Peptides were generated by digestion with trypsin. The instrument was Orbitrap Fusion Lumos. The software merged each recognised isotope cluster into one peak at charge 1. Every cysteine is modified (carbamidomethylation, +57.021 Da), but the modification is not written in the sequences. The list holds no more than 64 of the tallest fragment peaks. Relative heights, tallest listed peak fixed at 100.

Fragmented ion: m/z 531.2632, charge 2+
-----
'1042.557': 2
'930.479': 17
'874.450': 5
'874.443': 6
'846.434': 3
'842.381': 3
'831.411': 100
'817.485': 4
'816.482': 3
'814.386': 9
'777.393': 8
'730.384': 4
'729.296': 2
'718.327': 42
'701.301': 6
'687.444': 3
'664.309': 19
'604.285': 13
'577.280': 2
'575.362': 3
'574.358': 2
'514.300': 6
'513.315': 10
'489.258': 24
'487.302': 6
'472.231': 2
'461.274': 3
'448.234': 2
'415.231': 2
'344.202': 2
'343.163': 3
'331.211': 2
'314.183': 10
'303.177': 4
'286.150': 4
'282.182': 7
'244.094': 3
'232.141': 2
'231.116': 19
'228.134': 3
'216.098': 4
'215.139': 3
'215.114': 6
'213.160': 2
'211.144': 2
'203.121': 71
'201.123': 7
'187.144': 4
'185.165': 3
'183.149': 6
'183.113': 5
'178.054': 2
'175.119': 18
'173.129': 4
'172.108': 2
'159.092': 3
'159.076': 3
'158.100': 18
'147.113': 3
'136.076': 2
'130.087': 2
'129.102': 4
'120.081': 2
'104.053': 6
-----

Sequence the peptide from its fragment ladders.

The precursor ion at m/z 531.2632 carries charge 2+, so its neutral mass is 1060.512 Da.

y ions in order from the C-terminus, measured from water plus a proton (19.018):
y1 175.119: +156.101 = R
y2 303.177: +128.058 = Q
y3 489.258: +186.081 = W
y4 604.285: +115.027 = D
y5 718.327: +114.042 = N
y6 831.411: +113.084 = L/I
y7 930.479: +99.068 = V
Remainder from the last y ion to MH+: 131.04 = M

Beginning at a proton (1.007), read the b ions from the N-terminus:
b2 231.116: +230.109 = possibly E + T, or M + V
b3 344.202: +113.086 = L/I

The matched peptide is MVLNDWQR, calculated mass 1060.512 Da. These steps cannot tell L from I.

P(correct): 0.99
Assignments:
mz,ion
104.053,imm M
159.092,imm W
175.119,y1
185.165,VL-CO internal
203.121,a2
213.160,VL internal
228.134,LN internal
231.116,b2
286.150,y2-NH3
303.177,y2
343.163,LND internal
344.202,b3
472.231,y3-NH3
489.258,y3
604.285,y4
701.301,y5-NH3
718.327,y5
814.386,y6-NH3
831.411,y6
930.479,y7